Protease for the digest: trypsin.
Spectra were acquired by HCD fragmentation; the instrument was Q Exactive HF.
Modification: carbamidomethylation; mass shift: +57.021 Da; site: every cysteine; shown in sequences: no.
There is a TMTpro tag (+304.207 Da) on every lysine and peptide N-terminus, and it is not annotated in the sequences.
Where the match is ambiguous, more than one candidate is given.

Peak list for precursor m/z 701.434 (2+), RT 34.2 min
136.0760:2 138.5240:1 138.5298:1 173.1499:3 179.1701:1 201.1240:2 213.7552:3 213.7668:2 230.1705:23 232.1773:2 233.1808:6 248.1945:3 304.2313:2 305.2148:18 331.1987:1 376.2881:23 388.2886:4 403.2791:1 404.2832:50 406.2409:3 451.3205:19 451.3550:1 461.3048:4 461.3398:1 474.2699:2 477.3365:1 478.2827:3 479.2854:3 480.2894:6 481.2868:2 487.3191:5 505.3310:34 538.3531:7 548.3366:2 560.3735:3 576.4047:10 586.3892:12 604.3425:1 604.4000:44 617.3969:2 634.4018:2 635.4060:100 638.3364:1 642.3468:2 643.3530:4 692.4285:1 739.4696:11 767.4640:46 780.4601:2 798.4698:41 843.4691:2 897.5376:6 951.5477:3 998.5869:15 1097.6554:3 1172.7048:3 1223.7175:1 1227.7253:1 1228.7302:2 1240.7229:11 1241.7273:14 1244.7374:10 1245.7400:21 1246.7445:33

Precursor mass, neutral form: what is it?
The neutral mass is 1400.853 Da, from (m/z − 1.00728) × 2.

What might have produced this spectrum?
VTVYPSK [confident, 99%]

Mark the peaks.
451.3205: y(1), 538.3531: y(2), 635.4060: y(3), 798.4698: y(4), 897.5376: y(5), 998.5869: y(6), 404.2832: b(1), 505.3310: b(2), 604.4000: b(3), 767.4640: b(4), 951.5477: b(6), 617.3969: y(3)-H2O, 780.4601: y(4)-H2O, 487.3191: b(2)-H2O, 586.3892: b(3)-H2O, 376.2881: a(1), 477.3365: a(2), 576.4047: a(3), 739.4696: a(4), 692.4285: prec-H2O++, 201.1240: int. TV, 136.0760: imm(Y), 305.2148: tag ion